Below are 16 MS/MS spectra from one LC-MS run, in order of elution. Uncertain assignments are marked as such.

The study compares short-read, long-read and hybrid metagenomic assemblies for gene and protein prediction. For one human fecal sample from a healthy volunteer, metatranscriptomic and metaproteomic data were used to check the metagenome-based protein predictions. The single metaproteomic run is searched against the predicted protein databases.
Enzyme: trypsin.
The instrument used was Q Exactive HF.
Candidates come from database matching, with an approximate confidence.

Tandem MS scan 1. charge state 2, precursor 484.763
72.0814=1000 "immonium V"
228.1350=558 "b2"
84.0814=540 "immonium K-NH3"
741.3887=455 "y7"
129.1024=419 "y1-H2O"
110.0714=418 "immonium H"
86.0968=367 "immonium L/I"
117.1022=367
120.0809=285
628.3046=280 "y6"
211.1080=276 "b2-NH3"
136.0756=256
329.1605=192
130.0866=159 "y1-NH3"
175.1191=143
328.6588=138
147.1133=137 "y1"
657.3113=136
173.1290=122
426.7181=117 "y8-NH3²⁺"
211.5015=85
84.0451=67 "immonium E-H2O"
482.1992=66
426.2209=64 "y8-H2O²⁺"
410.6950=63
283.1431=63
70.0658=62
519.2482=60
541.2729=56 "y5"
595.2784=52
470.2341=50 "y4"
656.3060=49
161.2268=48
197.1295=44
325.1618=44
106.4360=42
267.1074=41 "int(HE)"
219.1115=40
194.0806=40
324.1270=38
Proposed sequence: VQLSAGHEK
ID confidence: 0.65
Close rivals: VQISAGHEK 0.30
The sequence fits with Ile and with Leu.
Observed mass: 967.511 Da

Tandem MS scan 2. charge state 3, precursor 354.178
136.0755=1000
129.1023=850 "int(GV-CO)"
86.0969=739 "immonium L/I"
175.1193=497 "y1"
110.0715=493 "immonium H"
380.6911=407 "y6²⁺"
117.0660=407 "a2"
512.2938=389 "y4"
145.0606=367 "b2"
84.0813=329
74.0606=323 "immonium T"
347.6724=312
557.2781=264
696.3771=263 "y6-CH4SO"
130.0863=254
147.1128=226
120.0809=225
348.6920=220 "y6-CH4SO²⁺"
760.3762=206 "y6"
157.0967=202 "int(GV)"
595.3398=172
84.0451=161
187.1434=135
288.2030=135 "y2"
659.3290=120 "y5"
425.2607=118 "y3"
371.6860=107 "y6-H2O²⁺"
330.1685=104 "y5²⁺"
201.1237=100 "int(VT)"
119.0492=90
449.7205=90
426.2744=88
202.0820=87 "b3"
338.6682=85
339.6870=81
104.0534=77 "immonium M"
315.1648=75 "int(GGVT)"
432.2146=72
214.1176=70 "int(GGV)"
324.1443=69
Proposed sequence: SGGVTM[Oxidation]SHLR
ID confidence: 0.99
Formula: C42H73N15O15S; Calculated mass: 1059.5131 Da; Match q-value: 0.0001; Observed mass: 1059.512 Da

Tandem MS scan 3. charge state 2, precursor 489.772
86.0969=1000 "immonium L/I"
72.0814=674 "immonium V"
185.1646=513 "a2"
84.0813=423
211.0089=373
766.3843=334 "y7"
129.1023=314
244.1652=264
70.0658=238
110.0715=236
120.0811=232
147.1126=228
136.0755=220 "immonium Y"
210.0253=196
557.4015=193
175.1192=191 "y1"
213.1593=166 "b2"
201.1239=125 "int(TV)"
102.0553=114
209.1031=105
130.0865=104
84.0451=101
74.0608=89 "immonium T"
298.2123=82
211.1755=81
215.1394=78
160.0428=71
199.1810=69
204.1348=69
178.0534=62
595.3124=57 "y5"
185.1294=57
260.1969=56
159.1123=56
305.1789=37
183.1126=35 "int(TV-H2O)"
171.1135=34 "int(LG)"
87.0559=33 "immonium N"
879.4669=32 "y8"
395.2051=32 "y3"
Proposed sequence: VLGNTVGYR
ID confidence: 0.98
Formula: C43H71N13O13; Calculated mass: 977.5294 Da; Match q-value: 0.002; Observed mass: 977.529 Da

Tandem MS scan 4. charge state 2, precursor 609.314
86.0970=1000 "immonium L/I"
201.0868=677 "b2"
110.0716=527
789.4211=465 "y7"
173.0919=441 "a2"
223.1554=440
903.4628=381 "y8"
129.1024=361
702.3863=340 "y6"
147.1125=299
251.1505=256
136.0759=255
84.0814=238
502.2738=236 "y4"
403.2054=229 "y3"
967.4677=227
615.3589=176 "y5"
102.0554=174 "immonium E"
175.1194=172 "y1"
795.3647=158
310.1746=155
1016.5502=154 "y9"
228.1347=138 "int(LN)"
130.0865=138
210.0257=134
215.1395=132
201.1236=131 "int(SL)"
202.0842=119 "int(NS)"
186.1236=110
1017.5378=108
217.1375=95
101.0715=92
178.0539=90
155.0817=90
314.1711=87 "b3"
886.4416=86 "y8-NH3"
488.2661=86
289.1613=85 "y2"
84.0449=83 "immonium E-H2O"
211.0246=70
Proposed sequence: AELNSSLVNNR with an M+1 precursor
ID confidence: 0.90
Formula: C49H85N17O19; Calculated mass: 1215.6208 Da; Observed mass: 1216.613 Da (M+1 peak)

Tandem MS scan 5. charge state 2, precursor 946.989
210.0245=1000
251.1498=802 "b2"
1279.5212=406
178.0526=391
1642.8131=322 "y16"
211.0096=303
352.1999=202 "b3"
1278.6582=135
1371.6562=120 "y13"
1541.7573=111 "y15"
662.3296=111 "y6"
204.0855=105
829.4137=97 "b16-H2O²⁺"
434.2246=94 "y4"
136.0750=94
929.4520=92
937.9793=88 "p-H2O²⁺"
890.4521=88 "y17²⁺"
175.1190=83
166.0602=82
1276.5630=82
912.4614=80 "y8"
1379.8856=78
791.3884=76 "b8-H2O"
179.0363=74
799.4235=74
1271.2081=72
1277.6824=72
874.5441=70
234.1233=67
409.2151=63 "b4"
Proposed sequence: LHTGLTADATHLDIDTAK
ID confidence: 0.90
Formula: C81H133N23O29; Calculated mass: 1891.9640 Da; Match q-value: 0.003; Observed mass: 1891.963 Da

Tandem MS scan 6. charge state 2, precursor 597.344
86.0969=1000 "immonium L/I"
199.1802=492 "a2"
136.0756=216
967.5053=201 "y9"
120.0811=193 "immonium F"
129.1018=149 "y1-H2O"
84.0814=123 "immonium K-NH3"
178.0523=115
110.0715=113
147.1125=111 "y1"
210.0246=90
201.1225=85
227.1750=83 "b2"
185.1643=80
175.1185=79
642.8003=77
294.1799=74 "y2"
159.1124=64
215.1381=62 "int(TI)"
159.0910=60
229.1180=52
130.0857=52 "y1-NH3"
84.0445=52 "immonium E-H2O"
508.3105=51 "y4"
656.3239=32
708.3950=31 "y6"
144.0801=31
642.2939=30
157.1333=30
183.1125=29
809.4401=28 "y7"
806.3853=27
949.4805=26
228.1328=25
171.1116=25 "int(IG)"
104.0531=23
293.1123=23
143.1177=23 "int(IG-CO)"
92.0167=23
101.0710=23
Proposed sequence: LIGTTAETIFK
ID confidence: 0.99
Formula: C55H92N12O17; Calculated mass: 1192.6703 Da; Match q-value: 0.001; Observed mass: 1192.673 Da

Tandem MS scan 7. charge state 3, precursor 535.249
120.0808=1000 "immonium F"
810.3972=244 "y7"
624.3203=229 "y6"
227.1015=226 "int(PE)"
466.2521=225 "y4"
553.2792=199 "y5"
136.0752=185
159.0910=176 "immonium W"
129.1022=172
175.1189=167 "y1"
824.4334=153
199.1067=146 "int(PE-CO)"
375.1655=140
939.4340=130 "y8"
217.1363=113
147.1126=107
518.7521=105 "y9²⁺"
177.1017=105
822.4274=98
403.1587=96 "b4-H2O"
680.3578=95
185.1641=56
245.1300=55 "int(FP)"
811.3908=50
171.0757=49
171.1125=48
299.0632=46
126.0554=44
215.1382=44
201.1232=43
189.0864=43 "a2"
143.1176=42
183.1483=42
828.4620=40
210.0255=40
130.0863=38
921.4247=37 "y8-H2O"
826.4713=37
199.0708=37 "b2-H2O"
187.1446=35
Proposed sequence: ESGFFPEWASPGHR
ID confidence: 0.99
Formula: C74H98N20O21; Calculated mass: 1602.7215 Da; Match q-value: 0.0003; Observed mass: 1602.725 Da

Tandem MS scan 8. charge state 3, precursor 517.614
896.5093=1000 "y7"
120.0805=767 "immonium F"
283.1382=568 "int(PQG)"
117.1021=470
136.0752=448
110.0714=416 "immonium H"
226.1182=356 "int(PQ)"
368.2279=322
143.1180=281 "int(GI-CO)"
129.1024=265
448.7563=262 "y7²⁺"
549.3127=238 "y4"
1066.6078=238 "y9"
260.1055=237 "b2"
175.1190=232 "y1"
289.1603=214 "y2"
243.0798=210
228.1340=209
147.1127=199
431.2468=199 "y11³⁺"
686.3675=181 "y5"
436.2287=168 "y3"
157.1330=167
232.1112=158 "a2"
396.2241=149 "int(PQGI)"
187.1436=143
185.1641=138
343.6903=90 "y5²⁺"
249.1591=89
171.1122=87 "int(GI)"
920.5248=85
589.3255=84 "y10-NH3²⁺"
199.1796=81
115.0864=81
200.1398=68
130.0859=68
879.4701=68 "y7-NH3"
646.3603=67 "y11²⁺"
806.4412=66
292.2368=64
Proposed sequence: VC[Carbamidomethyl]PQGIPLHLFNR
ID confidence: 0.99
Formula: C70H111N21O17S; Calculated mass: 1549.8188 Da; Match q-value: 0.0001; Observed mass: 1549.820 Da

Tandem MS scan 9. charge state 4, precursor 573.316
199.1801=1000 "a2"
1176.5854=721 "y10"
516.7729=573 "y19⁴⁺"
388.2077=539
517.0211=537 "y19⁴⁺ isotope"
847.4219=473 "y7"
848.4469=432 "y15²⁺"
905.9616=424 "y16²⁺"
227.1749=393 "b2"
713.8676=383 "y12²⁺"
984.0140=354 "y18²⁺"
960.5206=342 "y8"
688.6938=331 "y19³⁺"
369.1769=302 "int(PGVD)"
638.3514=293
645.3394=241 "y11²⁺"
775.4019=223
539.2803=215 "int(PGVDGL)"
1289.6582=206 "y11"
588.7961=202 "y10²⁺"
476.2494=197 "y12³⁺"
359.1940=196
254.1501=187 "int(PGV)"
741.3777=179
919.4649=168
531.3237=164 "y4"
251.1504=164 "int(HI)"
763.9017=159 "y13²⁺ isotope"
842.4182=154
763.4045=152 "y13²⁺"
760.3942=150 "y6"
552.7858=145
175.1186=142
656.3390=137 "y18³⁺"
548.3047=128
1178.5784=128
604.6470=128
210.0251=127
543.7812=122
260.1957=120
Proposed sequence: ILPGVDGLVHISEISNDRVEK
ID confidence: 0.99
Formula: C100H168N28O33; Calculated mass: 2289.2329 Da; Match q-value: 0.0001; Observed mass: 2289.235 Da

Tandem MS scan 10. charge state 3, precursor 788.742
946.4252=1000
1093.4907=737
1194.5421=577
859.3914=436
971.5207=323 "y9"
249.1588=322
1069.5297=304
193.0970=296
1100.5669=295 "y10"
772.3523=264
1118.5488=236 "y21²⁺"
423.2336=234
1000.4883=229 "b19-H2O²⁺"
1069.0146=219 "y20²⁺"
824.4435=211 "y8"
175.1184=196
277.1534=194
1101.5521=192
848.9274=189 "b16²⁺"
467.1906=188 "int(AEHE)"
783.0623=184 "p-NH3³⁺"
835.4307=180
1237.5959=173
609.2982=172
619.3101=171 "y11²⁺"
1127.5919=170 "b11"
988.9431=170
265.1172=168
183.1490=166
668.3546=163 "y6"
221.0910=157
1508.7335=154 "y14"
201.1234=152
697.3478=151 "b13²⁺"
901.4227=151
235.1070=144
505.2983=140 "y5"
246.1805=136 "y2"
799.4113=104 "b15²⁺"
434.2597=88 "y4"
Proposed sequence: KVEGDLTLAAEHEFGVYASTVK
ID confidence: 0.99
Formula: C106H166N26O35; Calculated mass: 2363.2009 Da; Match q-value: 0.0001; Observed mass: 2363.204 Da

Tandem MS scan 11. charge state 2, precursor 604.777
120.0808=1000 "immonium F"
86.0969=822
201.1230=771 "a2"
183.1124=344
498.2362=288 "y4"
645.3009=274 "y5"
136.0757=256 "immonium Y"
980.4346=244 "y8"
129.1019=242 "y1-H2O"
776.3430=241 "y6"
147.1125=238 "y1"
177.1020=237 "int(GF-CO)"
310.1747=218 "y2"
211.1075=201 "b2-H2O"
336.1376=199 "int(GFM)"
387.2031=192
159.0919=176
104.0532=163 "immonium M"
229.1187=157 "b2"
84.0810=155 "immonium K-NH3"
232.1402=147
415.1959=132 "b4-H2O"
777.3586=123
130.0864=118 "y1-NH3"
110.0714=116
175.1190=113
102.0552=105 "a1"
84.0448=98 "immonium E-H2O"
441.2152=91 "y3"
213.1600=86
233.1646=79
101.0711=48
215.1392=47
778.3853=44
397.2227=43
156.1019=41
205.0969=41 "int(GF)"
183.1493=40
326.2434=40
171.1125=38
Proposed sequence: EVGFMFGMYK
ID confidence: 0.99
Formula: C57H81N11O14S2; Calculated mass: 1207.5406 Da; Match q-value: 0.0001; Observed mass: 1207.539 Da

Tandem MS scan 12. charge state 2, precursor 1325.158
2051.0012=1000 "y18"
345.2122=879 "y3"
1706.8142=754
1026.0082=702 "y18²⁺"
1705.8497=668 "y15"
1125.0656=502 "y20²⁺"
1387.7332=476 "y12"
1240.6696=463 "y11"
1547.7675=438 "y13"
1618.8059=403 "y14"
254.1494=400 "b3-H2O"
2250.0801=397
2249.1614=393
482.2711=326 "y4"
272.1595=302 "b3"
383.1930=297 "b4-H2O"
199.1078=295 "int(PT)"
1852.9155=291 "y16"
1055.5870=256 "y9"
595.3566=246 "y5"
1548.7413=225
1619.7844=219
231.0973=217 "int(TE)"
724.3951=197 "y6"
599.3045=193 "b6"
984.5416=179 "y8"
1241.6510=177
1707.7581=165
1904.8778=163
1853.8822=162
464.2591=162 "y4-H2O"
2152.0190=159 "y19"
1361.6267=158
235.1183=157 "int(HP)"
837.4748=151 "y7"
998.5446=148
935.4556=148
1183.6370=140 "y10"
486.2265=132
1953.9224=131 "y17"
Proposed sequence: GITEPTPTFSAC[Carbamidomethyl]FGQAFLELHPTK
ID confidence: 0.99
Formula: C121H181N29O36S; Calculated mass: 2648.2945 Da; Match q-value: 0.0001; Observed mass: 2648.301 Da

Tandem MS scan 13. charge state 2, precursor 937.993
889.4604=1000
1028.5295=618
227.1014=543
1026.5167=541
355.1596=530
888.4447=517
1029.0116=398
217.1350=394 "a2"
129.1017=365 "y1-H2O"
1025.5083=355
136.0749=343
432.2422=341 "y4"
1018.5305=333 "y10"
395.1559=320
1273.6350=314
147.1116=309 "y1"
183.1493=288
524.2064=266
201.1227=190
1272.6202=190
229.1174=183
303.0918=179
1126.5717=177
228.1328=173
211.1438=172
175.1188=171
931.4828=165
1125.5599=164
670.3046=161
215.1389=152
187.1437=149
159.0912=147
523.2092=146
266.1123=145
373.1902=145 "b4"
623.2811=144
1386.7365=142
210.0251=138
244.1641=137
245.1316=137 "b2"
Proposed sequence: MIAGLEEISSGELIIDGK
ID confidence: 0.85
Close rivals: other 0.15
Formula: C81H139N19O29S; Calculated mass: 1873.9707 Da; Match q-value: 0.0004; Observed mass: 1873.971 Da

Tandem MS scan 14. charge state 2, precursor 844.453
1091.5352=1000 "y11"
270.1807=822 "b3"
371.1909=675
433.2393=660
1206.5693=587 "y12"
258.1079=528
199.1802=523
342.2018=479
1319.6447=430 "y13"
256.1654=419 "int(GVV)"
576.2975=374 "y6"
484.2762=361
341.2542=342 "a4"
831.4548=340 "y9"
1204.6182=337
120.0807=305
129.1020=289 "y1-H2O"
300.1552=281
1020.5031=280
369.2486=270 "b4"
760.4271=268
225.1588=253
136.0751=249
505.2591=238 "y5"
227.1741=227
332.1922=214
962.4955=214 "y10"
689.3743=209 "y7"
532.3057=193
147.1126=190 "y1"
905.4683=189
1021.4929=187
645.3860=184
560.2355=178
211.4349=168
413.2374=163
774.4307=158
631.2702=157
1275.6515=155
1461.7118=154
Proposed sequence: LGVVLDEMAAIAGDSVK
ID confidence: 0.99
Formula: C73H126N18O25S; Calculated mass: 1686.8862 Da; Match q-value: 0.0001; Observed mass: 1686.891 Da

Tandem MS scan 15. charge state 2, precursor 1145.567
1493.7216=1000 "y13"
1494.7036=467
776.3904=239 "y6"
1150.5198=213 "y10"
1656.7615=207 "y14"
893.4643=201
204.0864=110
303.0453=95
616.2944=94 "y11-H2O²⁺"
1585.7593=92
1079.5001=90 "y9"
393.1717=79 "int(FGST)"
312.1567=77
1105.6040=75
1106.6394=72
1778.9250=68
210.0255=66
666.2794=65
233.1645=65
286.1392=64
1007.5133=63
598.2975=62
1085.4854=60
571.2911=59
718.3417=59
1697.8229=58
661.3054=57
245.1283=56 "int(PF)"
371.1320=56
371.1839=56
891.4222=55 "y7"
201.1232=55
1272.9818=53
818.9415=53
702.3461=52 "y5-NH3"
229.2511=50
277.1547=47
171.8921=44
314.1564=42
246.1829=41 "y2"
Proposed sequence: IGFGSTAYPFVASTDGFYYVK
ID confidence: 0.90
Formula: C111H152N22O31; Calculated mass: 2289.0994 Da; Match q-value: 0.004; Observed mass: 2289.119 Da

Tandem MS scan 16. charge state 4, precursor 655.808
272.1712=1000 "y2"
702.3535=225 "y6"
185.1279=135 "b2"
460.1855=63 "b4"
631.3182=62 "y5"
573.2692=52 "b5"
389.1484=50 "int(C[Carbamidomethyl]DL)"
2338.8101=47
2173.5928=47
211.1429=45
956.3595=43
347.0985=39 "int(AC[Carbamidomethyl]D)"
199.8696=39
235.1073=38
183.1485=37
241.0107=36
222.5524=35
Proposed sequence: IAC[Carbamidomethyl]DLVDEGMRTEEEAVAMIDPR
ID confidence: 0.90
Formula: C107H178N30O40S3; Calculated mass: 2619.1979 Da; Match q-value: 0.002; Observed mass: 2619.203 Da